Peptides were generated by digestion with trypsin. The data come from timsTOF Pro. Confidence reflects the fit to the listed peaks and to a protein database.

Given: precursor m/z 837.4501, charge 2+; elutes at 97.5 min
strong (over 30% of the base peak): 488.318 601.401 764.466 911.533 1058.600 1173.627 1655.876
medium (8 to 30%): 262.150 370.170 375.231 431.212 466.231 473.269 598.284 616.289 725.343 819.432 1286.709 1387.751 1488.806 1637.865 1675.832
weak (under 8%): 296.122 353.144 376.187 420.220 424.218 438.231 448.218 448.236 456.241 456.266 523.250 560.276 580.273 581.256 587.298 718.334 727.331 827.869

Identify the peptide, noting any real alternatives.
1. GQTTLDFFYLIISR	0.99

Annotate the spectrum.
{"y2": 262.150, "b4-H2O": 370.170, "y3": 375.231, "int. LDF": 376.187, "int. FYL": 424.218, "int. TTLD": 431.212, "y7 2+": 456.266, "y4": 488.318, "int. LDFF": 523.250, "b6-H2O": 598.284, "y5": 601.401, "b6": 616.289, "y6": 764.466, "y7": 911.533, "y8": 1058.600, "y9": 1173.627, "y10": 1286.709, "y11": 1387.751, "y12": 1488.806}